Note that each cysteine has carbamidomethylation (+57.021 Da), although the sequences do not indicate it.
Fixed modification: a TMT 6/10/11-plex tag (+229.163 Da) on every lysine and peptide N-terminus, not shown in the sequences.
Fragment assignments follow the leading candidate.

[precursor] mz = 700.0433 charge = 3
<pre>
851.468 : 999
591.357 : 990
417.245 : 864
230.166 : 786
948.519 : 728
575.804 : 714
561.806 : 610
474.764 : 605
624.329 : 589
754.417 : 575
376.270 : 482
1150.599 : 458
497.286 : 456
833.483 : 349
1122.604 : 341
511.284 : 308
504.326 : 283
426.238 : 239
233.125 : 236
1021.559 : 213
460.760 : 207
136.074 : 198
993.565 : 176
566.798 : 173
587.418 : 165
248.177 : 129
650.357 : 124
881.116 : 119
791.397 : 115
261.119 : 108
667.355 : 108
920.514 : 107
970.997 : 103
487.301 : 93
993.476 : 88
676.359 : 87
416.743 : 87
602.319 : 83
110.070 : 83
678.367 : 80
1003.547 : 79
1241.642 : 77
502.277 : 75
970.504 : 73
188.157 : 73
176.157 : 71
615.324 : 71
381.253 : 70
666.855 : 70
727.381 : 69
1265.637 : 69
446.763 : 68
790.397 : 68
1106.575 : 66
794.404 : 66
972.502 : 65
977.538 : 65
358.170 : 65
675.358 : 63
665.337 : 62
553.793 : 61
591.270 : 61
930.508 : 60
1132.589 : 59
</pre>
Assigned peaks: 376.270 [y1], 504.326 [y2], 591.357 [y3], 754.417 [y4], 851.468 [y5], 426.238 [y5++], 948.519 [y6], 474.764 [y6++], 1265.637 [y9], 587.418 [b1], 833.483 [b3], 417.245 [b3++], 920.514 [b4], 460.760 [b4++], 1021.559 [b5], 511.284 [b5++], 1150.599 [b6], 575.804 [b6++], 624.329 [b7++], 487.301 [y2-NH3], 930.508 [y6-H2O], 1003.547 [b5-H2O], 502.277 [b5-H2O++], 1132.589 [b6-H2O], 566.798 [b6-H2O++], 615.324 [b7-H2O++], 993.565 [a5], 1122.604 [a6], 233.125 [int(PY-CO)], 261.119 [int(PY)], 358.170 [int(PPY)], 136.074 [imm. Y], 230.166 [whole tag]
Ranking:
1) KMDSTEPPYSQK, probability 99%
Molecular formula: C84[13C]12H155N18[15N]3O28S | Calculated mass: 2097.1385 Da | Precursor error: -14.5 ppm | Intensity explained: 77% | Bonds covered: 10 of 11 | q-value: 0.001 | Source protein: Elongation factor 1-alpha 1 (Eef1a1, P10126) | Location: 154-165 | Observed mass: 2097.108 Da

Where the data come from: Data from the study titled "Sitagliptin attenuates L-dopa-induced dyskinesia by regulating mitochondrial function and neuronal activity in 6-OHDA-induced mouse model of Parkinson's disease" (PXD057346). This one is from Mus musculus. The study tests whether sitagliptin, an antidiabetic drug, reduces L-dopa-induced dyskinesia in a mouse model of Parkinson's disease made by unilateral 6-OHDA lesion. Lesioned mice received L-dopa with vehicle or with sitagliptin for 11 days, and striatal proteomes were compared by TMT 11-plex labelling with high-pH fractionation. Sample details: run type: fraction series; material: striatum; mixed conditions: vehicle + L-dopa and sitagliptin + L-dopa; fraction: fraction 01. Protease: trypsin. Acquisition: HCD on Orbitrap Exploris 240.